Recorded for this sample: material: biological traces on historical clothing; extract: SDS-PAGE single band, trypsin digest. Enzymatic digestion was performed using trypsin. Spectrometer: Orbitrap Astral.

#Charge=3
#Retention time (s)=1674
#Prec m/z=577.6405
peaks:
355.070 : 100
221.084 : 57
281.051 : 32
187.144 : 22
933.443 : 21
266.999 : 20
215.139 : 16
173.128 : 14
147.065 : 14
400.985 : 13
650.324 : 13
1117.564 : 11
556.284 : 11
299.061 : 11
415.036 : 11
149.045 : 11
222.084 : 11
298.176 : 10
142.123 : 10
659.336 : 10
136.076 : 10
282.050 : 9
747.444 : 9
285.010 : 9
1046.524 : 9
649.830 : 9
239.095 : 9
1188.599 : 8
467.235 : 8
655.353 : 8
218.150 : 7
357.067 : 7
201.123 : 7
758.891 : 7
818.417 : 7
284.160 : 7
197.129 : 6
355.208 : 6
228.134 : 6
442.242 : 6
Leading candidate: ITTVQAAIDYVNSHKA
Conf.: 99%
PTMs: none | Monoisotopic mass: 1729.8999 Da | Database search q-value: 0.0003 | Order not shown by the fragments: I1-T2, T3-Q5, K15-A16
Fragment annotation:
* 218.15 = y2
* 355.21 = y3
* 442.24 = y4
* 556.28 = y5
* 655.35 = y6
* 818.42 = y7
* 933.44 = y8
* 1046.52 = y9
* 1117.56 = y10
* 1188.60 = y11
* 758.89 = y14++
* 215.14 = b2
* 201.12 = y2-NH3
* 649.83 = y12-H2O++
* 650.32 = y12-NH3++
* 197.13 = b2-H2O
* 298.18 = b3-H2O
* 187.14 = a2
* 467.24 = int. NSHK
* 136.08 = immonium Y